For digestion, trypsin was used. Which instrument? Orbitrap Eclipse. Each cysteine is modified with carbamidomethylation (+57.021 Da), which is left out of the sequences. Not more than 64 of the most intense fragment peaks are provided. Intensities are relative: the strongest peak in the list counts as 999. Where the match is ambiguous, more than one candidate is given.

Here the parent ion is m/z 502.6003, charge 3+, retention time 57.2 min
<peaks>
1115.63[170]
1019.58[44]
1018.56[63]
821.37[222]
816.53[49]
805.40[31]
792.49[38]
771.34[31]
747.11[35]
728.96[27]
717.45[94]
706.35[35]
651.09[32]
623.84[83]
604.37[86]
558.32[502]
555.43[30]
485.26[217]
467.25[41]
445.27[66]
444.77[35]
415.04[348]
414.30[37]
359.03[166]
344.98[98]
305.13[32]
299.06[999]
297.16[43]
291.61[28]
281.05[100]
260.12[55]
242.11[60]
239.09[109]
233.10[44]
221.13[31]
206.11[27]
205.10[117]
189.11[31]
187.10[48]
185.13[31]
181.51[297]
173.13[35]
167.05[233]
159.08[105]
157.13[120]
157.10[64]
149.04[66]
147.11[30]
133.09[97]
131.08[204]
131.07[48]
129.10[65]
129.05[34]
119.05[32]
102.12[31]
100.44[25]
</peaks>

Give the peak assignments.
147.11  y1 +K
604.37  y5
717.45  y6 +L
816.53  y7 +V
1018.56  y9 +SD
1115.63  y10 +P
558.32  y10 2+
623.84  y11 2+ +M
159.08  b2 +SA
260.12  b3 +T
129.10  y1-H2O
242.11  b3-H2O
771.34  b8-H2O
131.08  a2

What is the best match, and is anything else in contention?
SATMPSDVLEVTKK
Estimated confidence: 99%